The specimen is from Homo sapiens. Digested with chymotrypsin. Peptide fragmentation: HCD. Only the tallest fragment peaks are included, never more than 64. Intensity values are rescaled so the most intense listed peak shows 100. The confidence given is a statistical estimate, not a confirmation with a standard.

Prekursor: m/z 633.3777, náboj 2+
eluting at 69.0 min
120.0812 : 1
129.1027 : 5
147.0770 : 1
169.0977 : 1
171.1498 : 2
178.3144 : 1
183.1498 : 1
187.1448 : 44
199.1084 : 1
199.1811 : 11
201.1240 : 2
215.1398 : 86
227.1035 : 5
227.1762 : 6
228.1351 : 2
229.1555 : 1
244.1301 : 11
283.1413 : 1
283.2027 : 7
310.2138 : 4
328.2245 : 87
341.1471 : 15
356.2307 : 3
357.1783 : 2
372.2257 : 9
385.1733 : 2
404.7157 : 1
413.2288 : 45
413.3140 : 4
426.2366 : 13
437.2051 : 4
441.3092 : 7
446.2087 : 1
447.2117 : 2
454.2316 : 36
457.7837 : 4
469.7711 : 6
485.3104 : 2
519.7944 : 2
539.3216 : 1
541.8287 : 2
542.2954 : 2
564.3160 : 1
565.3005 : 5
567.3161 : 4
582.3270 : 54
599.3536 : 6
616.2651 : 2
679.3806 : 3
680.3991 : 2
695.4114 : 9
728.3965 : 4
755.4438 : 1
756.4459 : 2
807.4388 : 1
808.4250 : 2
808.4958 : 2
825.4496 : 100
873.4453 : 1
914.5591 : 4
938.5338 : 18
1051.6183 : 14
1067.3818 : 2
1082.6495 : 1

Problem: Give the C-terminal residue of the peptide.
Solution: Glutamine, i.e. Q.

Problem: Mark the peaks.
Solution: 147.0770 (y1) | 244.1301 (y2) | 372.2257 (y3) | 485.3104 (y4) | 599.3536 (y5) | 728.3965 (y6) | 825.4496 (y7) | 413.2288 (y7(2+)) | 938.5338 (y8) | 469.7711 (y8(2+)) | 1051.6183 (y9) | 215.1398 (b2) | 328.2245 (b3) | 441.3092 (b4) | 227.1035 (y2-NH3) | 582.3270 (y5-NH3) | 807.4388 (y7-H2O) | 808.4250 (y7-NH3) | 404.7157 (y7-NH3(2+)) | 310.2138 (b3-H2O) | 187.1448 (a2) | 413.3140 (a4) | 199.1811 (internal II-CO) | 227.1762 (internal II) | 228.1351 (internal NL) | 341.1471 (internal PEN) | 356.2307 (internal NLK) | 357.1783 (internal ENL) | 454.2316 (internal IPEN) | 679.3806 (internal PENLKP)

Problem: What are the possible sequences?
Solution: TIIIPENLKPQ (secure)

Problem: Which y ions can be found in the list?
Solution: y1, y2, y3, y4, y5, y6, y7, y8 and y9.

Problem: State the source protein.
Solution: Cytoplasmic aconitate hydratase (ACO1, P21399), residues 836 to 846.

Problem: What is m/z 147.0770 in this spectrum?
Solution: That peak, m/z 147.0770, is y1: the last residue (Q), charge 1+.

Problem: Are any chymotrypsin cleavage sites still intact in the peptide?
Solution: 1 altogether: after L8.